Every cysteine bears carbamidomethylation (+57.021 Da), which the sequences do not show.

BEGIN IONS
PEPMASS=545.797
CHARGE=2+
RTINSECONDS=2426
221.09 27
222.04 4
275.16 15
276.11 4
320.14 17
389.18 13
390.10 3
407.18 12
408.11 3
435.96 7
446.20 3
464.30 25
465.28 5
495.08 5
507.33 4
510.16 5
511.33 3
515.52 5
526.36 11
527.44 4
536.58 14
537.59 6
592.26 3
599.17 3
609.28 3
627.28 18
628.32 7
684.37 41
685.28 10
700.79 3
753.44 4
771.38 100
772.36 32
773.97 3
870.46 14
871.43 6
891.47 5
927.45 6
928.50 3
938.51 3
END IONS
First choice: YGVSGYPTLK(+6)
Match confidence: 99%
Elemental formula: C45[13C]6H77N11O15
Intensity explained: 78%
Cleavages seen: 6 of 9
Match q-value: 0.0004
Protein's organism: Mus musculus
Fragment annotation:
| m/z | ion |
|---|---|
| 221.09 | b2+ |
| 320.14 | b3+ |
| 389.18 | b4-H2O+ |
| 390.10 | b4-H2O+ isotope |
| 407.18 | b4+ |
| 408.11 | b4+ isotope |
| 464.30 | y4+ |
| 465.28 | y4+ isotope |
| 536.58 | precursor-H2O++ |
| 627.28 | b6+ or y5+ |
| 684.37 | y6+ |
| 685.28 | y6+ isotope |
| 753.44 | y7-H2O+ |
| 771.38 | y7+ |
| 772.36 | y7+ isotope |
| 870.46 | y8+ |
| 871.43 | y8+ isotope |
| 927.45 | y9+ |
| 928.50 | y9+ isotope |
| 938.51 | b9+ |

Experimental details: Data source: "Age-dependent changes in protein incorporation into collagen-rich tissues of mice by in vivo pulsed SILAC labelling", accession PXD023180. Source species: Mus musculus. Sample conditions: treatment: pulsed SILAC heavy lysine diet. Proteolysis: trypsin. The data were collected using CID fragmentation. MS2 resolution: low (0.5 m/z tolerance).